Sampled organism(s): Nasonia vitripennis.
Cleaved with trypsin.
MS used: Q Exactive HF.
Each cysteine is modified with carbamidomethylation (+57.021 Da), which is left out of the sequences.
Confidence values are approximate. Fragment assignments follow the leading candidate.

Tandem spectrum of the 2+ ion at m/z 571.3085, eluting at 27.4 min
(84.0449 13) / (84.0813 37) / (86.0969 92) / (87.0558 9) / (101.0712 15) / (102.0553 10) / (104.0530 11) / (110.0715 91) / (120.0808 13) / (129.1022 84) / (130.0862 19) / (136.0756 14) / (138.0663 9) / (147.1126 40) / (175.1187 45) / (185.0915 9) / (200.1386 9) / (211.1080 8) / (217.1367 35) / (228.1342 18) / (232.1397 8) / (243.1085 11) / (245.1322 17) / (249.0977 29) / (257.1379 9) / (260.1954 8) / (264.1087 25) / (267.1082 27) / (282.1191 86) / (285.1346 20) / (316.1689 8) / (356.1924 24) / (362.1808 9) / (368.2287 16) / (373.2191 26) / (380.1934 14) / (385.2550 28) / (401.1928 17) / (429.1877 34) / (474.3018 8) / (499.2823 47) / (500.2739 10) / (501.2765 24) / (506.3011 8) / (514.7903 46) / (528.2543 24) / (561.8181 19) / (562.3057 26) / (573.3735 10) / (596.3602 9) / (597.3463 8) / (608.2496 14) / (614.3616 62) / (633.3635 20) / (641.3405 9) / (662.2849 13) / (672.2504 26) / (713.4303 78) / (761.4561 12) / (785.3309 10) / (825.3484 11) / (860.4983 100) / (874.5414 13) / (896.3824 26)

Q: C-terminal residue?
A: The residue is arginine (R).

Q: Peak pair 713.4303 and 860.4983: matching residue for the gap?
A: A residue mass of 147.0684, that of phenylalanine (F), matches the observed gap of 147.0680.

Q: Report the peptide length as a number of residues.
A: 10 residues.

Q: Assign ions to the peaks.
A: y1 (175.1187); y3 (373.2191); y4 (501.2765); y5 (614.3616); y6 (713.4303); y7 (860.4983); y8++ (499.2823); b3 (282.1191); b4 (429.1877); b5 (528.2543); b6 (641.3405); y3-NH3 (356.1924); b3-H2O (264.1087); a4 (401.1928); precursor-H2O++ (562.3057); int. HF-CO (257.1379); int. HF (285.1346); Q-NH3 immonium (84.0449); L/I immonium (86.0969); Q immonium (101.0712); H immonium (110.0715); F immonium (120.0808)

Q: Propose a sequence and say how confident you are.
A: SGHFVIQPTR
P(correct): 0.99
Runners-up: none found

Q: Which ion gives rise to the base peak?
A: m/z 860.4983: y7, the last 7 residues (FVIQPTR), charge 1+.